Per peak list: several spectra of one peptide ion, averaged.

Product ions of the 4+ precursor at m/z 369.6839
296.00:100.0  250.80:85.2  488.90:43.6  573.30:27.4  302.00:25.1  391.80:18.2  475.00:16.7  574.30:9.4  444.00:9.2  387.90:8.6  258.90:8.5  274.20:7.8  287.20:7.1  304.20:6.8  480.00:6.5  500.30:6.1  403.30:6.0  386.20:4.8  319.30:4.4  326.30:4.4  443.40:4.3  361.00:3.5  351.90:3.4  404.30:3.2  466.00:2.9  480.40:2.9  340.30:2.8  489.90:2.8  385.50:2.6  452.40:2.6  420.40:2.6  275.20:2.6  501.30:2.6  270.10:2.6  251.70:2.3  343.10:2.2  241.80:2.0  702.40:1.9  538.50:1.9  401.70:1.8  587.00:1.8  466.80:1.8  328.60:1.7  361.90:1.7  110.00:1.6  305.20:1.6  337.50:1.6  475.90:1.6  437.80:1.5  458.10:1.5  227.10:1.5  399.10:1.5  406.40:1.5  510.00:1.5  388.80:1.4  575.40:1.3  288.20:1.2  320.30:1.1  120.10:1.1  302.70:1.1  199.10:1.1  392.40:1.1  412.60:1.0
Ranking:
1. FRPGDEHHPEVR (high, 99%)
Modified residues: none
Elemental formula: C64H94N22O19
Monoisotopic mass: 1474.7066 Da
Intensity explained: 77%
Bonds covered: 7 of 11
Order not fixed by the main ion series: F1-R2, P3-D5, V11-R12
Peaks accounted for:
ion	m/z
y4²⁺	250.80
y6³⁺	258.90
y2	274.20
y7-H2O³⁺	296.00
y7³⁺	302.00
b2	304.20
y5²⁺	319.30
b6²⁺	351.90
y6²⁺	387.90
y10³⁺	391.80
y3	403.30
b7²⁺	420.40
y11³⁺ or y7-NH3²⁺	444.00
y7²⁺	452.40
b8²⁺	488.90
y4	500.30
y4 M+1	501.30
b5	573.30
b5 M+1	574.30

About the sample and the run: Sample organism: Rattus norvegicus. Tandem mass spectra were obtained by CID. Expect fragment mass errors of up to 0.5 m/z.